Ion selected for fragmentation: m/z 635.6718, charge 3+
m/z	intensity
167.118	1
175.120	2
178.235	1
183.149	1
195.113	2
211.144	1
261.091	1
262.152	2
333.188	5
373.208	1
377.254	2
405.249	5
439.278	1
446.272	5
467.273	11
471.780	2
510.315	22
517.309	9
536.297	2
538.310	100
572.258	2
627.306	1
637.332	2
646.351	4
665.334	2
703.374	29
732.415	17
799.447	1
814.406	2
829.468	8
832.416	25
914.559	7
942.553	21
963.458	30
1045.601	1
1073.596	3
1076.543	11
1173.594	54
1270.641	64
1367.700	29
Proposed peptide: RAPAAAPPPLMEGEALASR
Conf.: 0.99
Modified residues: none; Elemental formula: C82H137N25O25S; Precursor mass error: -0.1 ppm; Intensity explained: 97%; Bonds covered: 14 of 18
Fragment assignments:
167.118	1	int. PP-CO
175.120	2	y1
178.235	1	none
183.149	1	int. PL-CO
195.113	2	int. PP
211.144	1	int. PL
261.091	1	int. ME
262.152	2	y2
333.188	5	y3
373.208	1	none
377.254	2	none
405.249	5	int. PPPL
439.278	1	a5
446.272	5	y4
467.273	11	b5
471.780	2	b10(2+)
510.315	22	a6
517.309	9	y5
536.297	2	none
538.310	100	b6
572.258	2	none
627.306	1	none
637.332	2	none
646.351	4	y6
665.334	2	int. PPPLME
703.374	29	y7
732.415	17	b8
799.447	1	none
814.406	2	y8-H2O
829.468	8	b9
832.416	25	y8
914.559	7	a10
942.553	21	b10
963.458	30	y9
1045.601	1	a11
1073.596	3	b11
1076.543	11	y10
1173.594	54	y11
1270.641	64	y12
1367.700	29	y13

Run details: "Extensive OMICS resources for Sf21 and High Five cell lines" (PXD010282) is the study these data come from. The study's record names Spodoptera frugiperda and Trichoplusia ni. Sample details: strain: High Five; material: cells; extract: tryptic peptides, high pH reversed-phase prefractionated; method: MaxQuant Andromeda peak list, HCD FTMS. Peptides were produced with trypsin as the protease. Fragment peaks have been charge-reduced to 1+ wherever their charge could be determined.